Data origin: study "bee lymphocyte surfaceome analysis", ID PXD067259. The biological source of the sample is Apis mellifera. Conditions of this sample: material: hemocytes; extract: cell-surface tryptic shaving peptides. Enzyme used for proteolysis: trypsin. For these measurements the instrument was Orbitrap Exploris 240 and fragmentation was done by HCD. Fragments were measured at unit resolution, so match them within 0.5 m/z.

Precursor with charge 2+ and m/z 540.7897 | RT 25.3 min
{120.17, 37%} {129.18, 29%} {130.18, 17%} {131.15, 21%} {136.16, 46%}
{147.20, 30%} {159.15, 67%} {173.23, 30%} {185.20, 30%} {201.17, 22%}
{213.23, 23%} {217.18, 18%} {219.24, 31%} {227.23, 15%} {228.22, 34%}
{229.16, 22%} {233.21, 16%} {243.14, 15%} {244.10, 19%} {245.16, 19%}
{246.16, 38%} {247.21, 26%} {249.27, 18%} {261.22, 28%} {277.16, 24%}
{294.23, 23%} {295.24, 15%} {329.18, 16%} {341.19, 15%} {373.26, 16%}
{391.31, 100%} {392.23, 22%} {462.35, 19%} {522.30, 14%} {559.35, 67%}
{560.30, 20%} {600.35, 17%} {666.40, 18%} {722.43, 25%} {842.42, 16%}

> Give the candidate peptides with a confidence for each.
TGSLYPAPFK
Assignment confidence: confident, 99%

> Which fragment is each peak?
120.17: immonium F
129.18: y1-H2O+
131.15: a2+
136.16: immonium Y
147.20: y1+
159.15: b2+
228.22: b3-H2O+
246.16: b3+
277.16: y2-NH3+
294.23: y2+
341.19: b4-H2O+
373.26: y3-H2O+
391.31: y3+
392.23: y3+ isotope
462.35: y4+
522.30: b5+
559.35: y5+
560.30: y5+ isotope
722.43: y6+